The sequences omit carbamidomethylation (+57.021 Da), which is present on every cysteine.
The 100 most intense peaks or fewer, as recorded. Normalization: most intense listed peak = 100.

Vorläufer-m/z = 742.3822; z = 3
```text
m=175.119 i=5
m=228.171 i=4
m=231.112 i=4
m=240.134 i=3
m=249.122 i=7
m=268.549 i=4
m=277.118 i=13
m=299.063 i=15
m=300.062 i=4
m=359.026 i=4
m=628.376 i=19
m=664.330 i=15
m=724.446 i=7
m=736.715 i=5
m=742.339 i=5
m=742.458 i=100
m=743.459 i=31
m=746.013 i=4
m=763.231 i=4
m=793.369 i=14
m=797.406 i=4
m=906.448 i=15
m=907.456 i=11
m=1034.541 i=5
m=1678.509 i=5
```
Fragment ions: 175.119 is y1 | 228.171 is internal VK | 249.122 is a2 | 277.118 is b2 | 664.330 is y6 | 736.715 is parent-NH3^3+ | 793.369 is y7 | 906.448 is y8 | 907.456 is y8 iso1 | 1034.541 is y9
Hits:
  EFVEKTDGSVVKLESSVSER | 90%
PTMs: none
Chemical formula: C95H157N25O36
Calculated monoisotopic mass: 2224.1223 Da
Precursor mass error: +1.1 ppm
Backbone bonds with an ion: 6 of 19
Protein match: Neurabin-1 (Ppp1r9a, O35867)
Protein positions: 104-123
Precursor neutral mass: 2224.125 Da
Order taken from the database: E1-F2, V3-V11, S15-E19

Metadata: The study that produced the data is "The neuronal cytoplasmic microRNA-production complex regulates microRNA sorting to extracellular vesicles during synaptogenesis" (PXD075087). Sample species: Rattus norvegicus. Conditions of this sample: material: primary embryonic neurons; time: 7 days in vitro; treatment: TRBP antibody immunoprecipitation. Cleavage enzyme: trypsin. Acquired on Q Exactive Plus.